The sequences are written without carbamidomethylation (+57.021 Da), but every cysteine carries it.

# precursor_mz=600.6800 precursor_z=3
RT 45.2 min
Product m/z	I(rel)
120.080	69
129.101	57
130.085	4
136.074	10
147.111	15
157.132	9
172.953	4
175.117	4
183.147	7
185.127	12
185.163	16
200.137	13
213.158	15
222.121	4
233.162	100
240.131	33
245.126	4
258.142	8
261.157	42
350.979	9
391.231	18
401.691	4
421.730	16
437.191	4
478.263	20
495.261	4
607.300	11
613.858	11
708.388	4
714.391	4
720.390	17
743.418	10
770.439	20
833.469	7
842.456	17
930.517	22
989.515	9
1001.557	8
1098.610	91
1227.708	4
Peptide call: IFLAQ(+0.98)KPAPLLESPFK (prob. 75%); IFLAQKPAPLLESPFK selected as M+1 (prob. 20%)
Deamidation and a 13C precursor both add about 1 Da.
Source protein: AP-3 complex subunit beta-1 (AP3B1, O00203)
Location: 597-612
Taxon: Homo sapiens
Measured neutral mass: 1799.018 Da
Identified fragments (top candidate): 120.080 Imm-F | 129.101 y1-H2O+ | 130.085 y1-NH3+ | 147.111 y1+ | 157.132 int LA-CO | 185.127 int LA | 233.162 a2+ | 245.126 int PF | 258.142 int Q(+0.98)K | 261.157 b2+ | 391.231 y3+ | 478.263 y4+ | 607.300 y5+ | 613.858 y11++ | 720.390 y6+ | 770.439 y14++ | 833.469 y7+ | 930.517 y8+ | 1001.557 y9+ | 1098.610 y10+

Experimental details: Species of origin: Homo sapiens. The peptides result from digestion with trypsin. Acquired with HCD fragmentation.